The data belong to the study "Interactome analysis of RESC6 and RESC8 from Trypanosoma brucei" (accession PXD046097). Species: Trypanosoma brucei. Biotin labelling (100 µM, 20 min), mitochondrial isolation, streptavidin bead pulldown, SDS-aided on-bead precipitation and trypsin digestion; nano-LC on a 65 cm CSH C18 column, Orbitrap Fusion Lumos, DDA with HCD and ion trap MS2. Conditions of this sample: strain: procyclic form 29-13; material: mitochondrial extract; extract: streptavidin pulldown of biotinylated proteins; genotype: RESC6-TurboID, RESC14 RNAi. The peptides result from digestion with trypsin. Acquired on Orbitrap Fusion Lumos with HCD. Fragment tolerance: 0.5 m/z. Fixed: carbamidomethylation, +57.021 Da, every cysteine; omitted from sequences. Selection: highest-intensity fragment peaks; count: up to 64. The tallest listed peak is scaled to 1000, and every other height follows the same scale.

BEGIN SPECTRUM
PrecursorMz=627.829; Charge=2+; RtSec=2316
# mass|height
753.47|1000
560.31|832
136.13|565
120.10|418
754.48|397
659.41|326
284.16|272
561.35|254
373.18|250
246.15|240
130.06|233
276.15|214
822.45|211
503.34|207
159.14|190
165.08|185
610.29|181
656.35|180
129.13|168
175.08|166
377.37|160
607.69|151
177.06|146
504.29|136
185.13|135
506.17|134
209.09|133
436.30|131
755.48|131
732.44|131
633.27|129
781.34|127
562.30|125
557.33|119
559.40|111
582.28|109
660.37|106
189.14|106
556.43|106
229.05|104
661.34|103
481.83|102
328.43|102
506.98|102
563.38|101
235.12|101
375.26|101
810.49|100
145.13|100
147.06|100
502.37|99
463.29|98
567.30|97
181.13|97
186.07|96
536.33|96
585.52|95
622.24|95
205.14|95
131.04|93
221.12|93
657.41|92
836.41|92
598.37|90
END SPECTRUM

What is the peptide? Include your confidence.
1) EPFQPPPVSTR (98%)

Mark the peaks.
120.10 [imm. F] | 175.08 [y1] | 209.09 [b2-18] | 276.15 [y2] | 377.37 [y7^2+] | 502.37 [b4] | 559.40 [y5] | 582.28 [b5-17] | 656.35 [y6] | 657.41 [y6 iso1] | 753.47 [y7] | 754.48 [y7 iso1]